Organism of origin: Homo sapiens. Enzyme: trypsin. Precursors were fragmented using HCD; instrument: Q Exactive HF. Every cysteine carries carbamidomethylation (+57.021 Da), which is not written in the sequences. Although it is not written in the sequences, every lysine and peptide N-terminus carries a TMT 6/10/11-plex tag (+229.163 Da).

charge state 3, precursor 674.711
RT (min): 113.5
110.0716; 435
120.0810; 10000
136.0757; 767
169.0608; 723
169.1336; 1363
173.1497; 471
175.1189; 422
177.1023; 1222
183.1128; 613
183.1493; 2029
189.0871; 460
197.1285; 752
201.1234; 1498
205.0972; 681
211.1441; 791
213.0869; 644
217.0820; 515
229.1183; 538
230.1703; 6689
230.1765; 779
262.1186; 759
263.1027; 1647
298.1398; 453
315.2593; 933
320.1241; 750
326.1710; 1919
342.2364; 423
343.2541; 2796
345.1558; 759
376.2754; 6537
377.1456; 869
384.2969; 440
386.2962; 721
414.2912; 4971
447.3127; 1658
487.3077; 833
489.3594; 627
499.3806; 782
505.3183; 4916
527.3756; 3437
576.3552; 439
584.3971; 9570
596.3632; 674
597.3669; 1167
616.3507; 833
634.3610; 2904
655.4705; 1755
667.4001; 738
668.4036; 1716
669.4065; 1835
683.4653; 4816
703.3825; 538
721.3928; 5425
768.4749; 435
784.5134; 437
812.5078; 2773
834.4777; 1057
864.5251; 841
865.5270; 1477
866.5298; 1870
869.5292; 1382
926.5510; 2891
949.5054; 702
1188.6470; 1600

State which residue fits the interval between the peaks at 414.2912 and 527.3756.
That is a gap of 113.0844, so it matches leucine or isoleucine (L/I) (residue mass 113.0841).

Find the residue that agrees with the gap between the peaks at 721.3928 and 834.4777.
The two peaks differ by 113.0849; this matches leucine or isoleucine (L/I), residue mass 113.0841.

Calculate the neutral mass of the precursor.
2021.111 Da, where the mass equals 3 times (m/z − 1.00728).

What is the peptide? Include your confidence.
1. LAIGVEGGFDLSEEK - almost certain

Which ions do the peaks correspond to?
120.0810 -> imm(F), 584.3971 -> b4, 230.1703 -> cleaved tag, 376.2754 -> y1, 721.3928 -> y4, 414.2912 -> b2, 505.3183 -> y2, 683.4653 -> b5, 527.3756 -> b3, 634.3610 -> y3, 926.5510 -> b8, 343.2541 -> b1, 812.5078 -> b6, 655.4705 -> a5, 263.1027 -> internal FD, 1188.6470 -> b10, 201.1234 -> internal LS, 869.5292 -> b7, 177.1023 -> internal GF-CO, 834.4777 -> y5, 315.2593 -> a1, 377.1456 -> internal GGFD, 487.3077 -> y2-H2O, 616.3507 -> y3-H2O, 499.3806 -> a3, 262.1186 -> internal GGF, 320.1241 -> internal GFD, 386.2962 -> a2, 949.5054 -> y6, 205.0972 -> internal GF, 183.1128 -> internal LS-H2O, 229.1183 -> internal VE, 703.3825 -> y4-H2O, 217.0820 -> internal SE, 189.0871 -> internal SE-CO, 784.5134 -> a6

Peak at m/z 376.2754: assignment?
m/z 376.2754, ion y1, the last residue (K), charge 1+.